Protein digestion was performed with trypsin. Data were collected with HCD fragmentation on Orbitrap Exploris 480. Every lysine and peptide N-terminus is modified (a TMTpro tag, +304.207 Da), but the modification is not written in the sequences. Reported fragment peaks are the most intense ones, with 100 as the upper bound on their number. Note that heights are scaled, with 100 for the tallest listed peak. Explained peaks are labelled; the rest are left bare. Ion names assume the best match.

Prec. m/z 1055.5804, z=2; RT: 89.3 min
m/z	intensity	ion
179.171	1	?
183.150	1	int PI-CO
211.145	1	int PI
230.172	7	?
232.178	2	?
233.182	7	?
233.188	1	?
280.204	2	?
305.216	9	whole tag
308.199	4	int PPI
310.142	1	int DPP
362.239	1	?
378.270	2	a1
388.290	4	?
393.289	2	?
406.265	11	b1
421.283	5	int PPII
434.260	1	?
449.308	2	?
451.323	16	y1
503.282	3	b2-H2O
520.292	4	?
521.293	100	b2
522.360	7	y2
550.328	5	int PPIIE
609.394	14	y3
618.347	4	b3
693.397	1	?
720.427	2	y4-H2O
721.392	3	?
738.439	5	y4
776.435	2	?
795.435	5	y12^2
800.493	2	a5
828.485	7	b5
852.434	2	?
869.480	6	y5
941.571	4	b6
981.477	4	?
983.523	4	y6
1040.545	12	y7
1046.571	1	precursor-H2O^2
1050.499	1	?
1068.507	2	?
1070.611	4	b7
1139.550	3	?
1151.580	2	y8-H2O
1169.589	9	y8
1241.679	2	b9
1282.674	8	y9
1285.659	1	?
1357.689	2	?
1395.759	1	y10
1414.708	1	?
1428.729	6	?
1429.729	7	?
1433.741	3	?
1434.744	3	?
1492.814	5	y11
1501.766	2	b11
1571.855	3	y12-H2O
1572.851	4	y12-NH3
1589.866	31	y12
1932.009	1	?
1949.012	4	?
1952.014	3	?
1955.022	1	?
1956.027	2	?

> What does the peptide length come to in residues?
The peptide is 14 residues long.

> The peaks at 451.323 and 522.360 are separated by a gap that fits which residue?
The separation is 71.037, consistent with alanine (A) at residue mass 71.037.

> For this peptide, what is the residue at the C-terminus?
Residue: lysine (K).

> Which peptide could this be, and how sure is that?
{"TDPPIIEGNMESAK": "secure, 99%"}

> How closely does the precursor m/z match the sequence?
Calc. m/z 1055.5709, error +9.0 ppm.

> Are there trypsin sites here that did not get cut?
No, none.